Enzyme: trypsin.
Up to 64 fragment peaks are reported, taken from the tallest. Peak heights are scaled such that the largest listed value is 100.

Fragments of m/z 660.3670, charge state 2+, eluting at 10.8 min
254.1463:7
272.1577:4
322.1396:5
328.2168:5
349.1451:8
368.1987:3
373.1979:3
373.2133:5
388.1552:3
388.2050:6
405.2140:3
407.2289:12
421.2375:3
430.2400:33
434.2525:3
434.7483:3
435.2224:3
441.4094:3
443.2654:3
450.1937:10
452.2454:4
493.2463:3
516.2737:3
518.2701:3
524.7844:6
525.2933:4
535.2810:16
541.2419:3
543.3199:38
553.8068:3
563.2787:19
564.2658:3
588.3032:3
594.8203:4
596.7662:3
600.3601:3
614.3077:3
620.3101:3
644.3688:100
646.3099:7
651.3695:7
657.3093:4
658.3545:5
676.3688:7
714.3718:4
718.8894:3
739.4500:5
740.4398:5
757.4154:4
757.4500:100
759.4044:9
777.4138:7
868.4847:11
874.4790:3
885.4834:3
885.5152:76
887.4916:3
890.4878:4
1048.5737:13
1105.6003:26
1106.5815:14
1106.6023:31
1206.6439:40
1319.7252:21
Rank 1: ITGYQLTIGPTR - almost certain, 99%
Mods: none
Elemental formula: C59H98N16O18
Calculated mass: 1318.7245 Da
Share of listed intensity explained: 85%
Backbone bonds with an ion: 9 of 11
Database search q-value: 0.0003
Identified fragments:
ion	m/z
b3-H2O	254.1463
b3	272.1577
int. TGY	322.1396
y3	373.2133
int. YQL	405.2140
a4	407.2289
y4	430.2400
y8-H2O²⁺	434.2525
y8-NH3²⁺	434.7483
b4	435.2224
y8²⁺	443.2654
int. TGYQ	450.1937
y9-NH3²⁺	516.2737
y9²⁺	524.7844
a5	535.2810
y5	543.3199
b5	563.2787
y11-H2O²⁺	594.8203
y6	644.3688
p-H2O²⁺	651.3695
b6-H2O	658.3545
b6	676.3688
y7-H2O	739.4500
y7-NH3	740.4398
y7	757.4500
b7-H2O	759.4044
b7	777.4138
y8-NH3	868.4847
y8	885.5152
b8	890.4878
y9	1048.5737
y10	1105.6003
y10+i	1106.6023
y11	1206.6439
p	1319.7252